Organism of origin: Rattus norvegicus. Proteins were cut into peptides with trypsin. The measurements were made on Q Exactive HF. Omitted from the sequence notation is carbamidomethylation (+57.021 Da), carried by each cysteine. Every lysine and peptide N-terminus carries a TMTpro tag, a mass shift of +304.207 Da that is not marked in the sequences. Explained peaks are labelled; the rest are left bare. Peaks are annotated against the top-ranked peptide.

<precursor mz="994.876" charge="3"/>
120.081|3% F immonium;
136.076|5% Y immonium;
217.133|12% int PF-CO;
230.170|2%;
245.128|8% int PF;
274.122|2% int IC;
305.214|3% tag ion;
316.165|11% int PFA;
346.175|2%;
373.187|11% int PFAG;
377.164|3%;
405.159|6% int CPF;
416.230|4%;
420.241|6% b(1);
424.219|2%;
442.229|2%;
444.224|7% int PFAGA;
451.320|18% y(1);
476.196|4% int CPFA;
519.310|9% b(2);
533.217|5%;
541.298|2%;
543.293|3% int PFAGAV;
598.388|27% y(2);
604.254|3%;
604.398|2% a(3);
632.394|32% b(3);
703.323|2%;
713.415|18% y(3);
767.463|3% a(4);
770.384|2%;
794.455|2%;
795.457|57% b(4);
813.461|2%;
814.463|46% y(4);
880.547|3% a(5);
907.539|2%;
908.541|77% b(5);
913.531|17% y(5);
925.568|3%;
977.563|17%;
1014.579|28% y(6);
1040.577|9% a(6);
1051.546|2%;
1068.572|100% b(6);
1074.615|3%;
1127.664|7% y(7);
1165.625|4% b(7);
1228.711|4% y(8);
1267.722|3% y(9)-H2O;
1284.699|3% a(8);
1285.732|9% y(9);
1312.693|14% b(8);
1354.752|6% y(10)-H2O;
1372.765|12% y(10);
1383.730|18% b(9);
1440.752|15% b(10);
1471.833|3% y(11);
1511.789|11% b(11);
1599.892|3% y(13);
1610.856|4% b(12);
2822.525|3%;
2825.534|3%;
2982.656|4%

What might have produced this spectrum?
DVIYICPFAGAVSGTLTVTDFK (firm, 99%)

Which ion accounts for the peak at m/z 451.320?
Ion: y(1). m/z: 451.320. Corresponds to the last residue (K), charge 1+.

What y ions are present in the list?
y1, y2, y3, y4, y5, y6, y7, y8, y9, y10, y11 and y13.